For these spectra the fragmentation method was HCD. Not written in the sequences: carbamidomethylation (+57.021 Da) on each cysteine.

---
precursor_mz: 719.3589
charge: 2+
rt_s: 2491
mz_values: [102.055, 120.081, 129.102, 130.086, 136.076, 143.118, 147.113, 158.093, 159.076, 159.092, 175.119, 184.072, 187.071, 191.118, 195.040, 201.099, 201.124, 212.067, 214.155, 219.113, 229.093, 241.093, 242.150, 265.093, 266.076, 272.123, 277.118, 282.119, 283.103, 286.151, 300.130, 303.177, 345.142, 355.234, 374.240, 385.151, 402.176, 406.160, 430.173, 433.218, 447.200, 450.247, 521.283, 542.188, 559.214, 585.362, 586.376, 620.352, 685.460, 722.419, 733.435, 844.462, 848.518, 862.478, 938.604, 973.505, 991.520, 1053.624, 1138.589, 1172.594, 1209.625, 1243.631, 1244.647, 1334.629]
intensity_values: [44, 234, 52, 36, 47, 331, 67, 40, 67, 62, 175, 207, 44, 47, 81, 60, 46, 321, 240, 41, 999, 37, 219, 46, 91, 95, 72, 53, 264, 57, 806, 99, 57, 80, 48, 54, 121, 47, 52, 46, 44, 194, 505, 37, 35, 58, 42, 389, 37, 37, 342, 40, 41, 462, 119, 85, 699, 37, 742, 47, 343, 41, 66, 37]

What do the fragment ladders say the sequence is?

A precursor at m/z 719.3589 with charge 2+ means a neutral mass of 1436.703 Da.

The y ions, taken from the C-terminus, build up from water plus a proton (19.018):
y1 175.119: +156.101 = R
y2 303.177: +128.058 = Q
y3 450.247: +147.070 = F
y4 521.283: +71.036 = A
y5 620.352: +99.069 = V
y6 733.435: +113.083 = L/I
y7 862.478: +129.043 = E
y8 991.520: +129.042 = E
y9 1138.589: +147.069 = F
y10 1209.625: +71.036 = A
Intact peptide (MH+) less the final y ion: 228.09 = a gap that may be M + P, or N + N (this step gives no order)

Beginning at a proton (1.007), read the b ions from the N-terminus:
b2 229.093: +228.086 = a gap that may be M + P, or N + N (this step gives no order)
b3 300.130: +71.037 = A
b4 447.200: +147.070 = F

Combined: [228.086]AFEELVAFQR. These steps give only the mass of each gap. Leu and Ile weigh the same, so both are written L.

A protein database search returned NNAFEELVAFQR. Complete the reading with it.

228.086 = NN (calculated 228.086)
The whole peptide comes to 1436.705 Da, against 1436.703 measured.

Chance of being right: 99%
What each peak is: imm(E) = 102.06; imm(F) = 120.08; y_1-NH3+ = 158.09; y_1+ = 175.12; internal AF-CO = 191.12; a_2+ = 201.10; b_2-NH3+ = 212.07; internal AF = 219.11; b_2+ = 229.09; internal FE = 277.12; b_3-H2O+ = 282.12; b_3-NH3+ = 283.10; y_2-NH3+ = 286.15; b_3+ = 300.13; y_2+ = 303.18; internal FEE = 406.16; b_4-NH3+ = 430.17; y_3-NH3+ = 433.22; b_4+ = 447.20; y_3+ = 450.25; y_4+ = 521.28; b_5-NH3+ = 559.21; y_5+ = 620.35; y_6+ = 733.44; y_7-H2O+ = 844.46; y_7+ = 862.48; y_8-H2O+ = 973.51; y_8+ = 991.52; y_9+ = 1138.59; y_10+ = 1209.63